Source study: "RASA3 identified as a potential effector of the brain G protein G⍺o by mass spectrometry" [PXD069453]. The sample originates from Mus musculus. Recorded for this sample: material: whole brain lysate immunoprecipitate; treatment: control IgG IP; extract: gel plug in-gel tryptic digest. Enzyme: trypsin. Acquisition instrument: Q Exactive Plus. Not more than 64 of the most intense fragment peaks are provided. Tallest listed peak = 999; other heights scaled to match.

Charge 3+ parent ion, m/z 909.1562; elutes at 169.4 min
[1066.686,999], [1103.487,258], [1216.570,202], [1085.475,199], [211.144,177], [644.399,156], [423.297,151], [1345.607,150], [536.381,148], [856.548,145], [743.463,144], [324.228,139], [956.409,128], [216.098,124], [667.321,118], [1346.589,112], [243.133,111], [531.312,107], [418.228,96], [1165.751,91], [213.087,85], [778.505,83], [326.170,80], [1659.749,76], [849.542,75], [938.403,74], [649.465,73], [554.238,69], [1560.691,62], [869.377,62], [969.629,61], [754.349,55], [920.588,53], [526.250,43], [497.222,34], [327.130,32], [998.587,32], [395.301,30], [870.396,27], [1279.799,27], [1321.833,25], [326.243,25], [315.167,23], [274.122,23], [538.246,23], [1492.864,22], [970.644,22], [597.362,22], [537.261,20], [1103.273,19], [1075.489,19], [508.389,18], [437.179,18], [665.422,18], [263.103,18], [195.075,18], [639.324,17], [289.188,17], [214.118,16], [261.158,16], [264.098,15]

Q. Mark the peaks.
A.
y3	289.188
y4	418.228
y5	531.312
y6	644.399
y7	743.463
y8	856.548
y9	969.629
y10	1066.686
y11	1165.751
y12	1279.799
b5	554.238
b6	667.321
b7	754.349
b8	869.377
b9	956.409
b10	1103.487
b11	1216.570
b12	1345.607
b14	1560.691
b15	1659.749
y14-NH3	1492.864
b9-H2O	938.403
b10-H2O	1085.475
b16-NH3^2+	870.396
a6	639.324
a10	1075.489
internal PL	211.144
internal NV	214.118
internal TN	216.098
internal LE	243.133
internal FL	261.158
internal TNV	315.167
internal PLL	324.228
internal LLV	326.243
internal VPLL	423.297
internal PLLVL	536.381
internal PLLVLI	649.465

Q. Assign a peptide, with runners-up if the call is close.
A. {"AVMDHISDSFLETNVPLLVLIEAAK": "almost certain"}

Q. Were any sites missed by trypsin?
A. No, none.

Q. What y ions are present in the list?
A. y3, y4, y5, y6, y7, y8, y9, y10, y11 and y12.